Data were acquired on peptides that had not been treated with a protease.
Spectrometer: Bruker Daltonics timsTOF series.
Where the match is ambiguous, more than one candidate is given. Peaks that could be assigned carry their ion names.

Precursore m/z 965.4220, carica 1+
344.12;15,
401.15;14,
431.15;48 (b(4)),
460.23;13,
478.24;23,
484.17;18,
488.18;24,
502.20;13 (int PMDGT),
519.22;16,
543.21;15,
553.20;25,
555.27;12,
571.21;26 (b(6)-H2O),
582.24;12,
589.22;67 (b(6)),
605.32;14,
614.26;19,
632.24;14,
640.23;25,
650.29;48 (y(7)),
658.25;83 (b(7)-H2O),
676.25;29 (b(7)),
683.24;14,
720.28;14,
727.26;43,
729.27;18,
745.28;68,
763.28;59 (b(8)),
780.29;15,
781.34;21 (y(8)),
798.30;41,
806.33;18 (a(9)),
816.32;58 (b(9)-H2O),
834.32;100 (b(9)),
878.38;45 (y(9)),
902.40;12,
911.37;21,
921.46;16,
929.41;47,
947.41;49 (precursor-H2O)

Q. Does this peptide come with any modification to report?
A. None to report.

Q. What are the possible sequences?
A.
  SPMDGTSSAL - 99%

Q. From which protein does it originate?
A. tRNA (32-2'-O)-methyltransferase regulator THADA (THADA, Q6YHU6), residues 1333 to 1342.

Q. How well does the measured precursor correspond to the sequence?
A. Since the calculated m/z is 965.4244, the error works out to -2.5 ppm.

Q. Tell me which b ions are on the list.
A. b4, b6, b7, b8 and b9.

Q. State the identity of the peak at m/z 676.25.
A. The m/z 676.25 peak is b(7), meaning the first 7 residues (SPMDGTS), charge 1+.